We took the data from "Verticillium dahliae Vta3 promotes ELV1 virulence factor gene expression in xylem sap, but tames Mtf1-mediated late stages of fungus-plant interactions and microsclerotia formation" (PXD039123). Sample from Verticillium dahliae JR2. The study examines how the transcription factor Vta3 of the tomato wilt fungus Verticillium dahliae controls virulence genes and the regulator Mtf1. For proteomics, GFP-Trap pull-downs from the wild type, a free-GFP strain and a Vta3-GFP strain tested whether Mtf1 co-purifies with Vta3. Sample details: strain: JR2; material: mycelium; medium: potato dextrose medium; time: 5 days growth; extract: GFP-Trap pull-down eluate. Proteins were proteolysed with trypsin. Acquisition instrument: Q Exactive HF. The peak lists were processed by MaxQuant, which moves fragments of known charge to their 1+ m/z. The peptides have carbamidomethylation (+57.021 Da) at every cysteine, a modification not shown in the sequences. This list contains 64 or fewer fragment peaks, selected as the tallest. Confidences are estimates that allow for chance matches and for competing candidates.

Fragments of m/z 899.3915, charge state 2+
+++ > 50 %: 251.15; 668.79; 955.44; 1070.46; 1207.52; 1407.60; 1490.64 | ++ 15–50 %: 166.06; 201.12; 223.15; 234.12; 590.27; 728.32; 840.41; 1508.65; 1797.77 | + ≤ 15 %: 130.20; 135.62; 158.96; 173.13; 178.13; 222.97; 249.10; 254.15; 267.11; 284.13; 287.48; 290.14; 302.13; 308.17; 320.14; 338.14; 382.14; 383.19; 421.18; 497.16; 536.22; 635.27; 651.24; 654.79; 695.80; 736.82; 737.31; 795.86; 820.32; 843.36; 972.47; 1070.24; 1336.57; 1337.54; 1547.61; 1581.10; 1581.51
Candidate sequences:
1. LHGNRFDDDHEATVGN[+0.9840] (confidence 99%)
Mods: deamidation on N16; Error: -1.6 ppm; Bond coverage: 9 of 15
Identified fragments: 173.13 internal TV-CO | 201.12 internal TV | 223.15 a2+ | 249.10 internal HE-H2O | 251.15 b2+ | 267.11 internal HE | 284.13 internal EAT-H2O | 290.14 y3+ | 302.13 internal EAT | 308.17 b3+ | 320.14 internal HEA-H2O | 338.14 internal HEA | 382.14 internal DHE | 497.16 internal DDHE | 668.79 b11++ | 695.80 b12-NH3++ | 728.32 y7+ | 840.41 b7+ | 955.44 b8+ | 1070.46 b9+ | 1207.52 b10+ | 1336.57 b11+ | 1407.60 b12+ | 1508.65 b13+ | 1797.77 parent+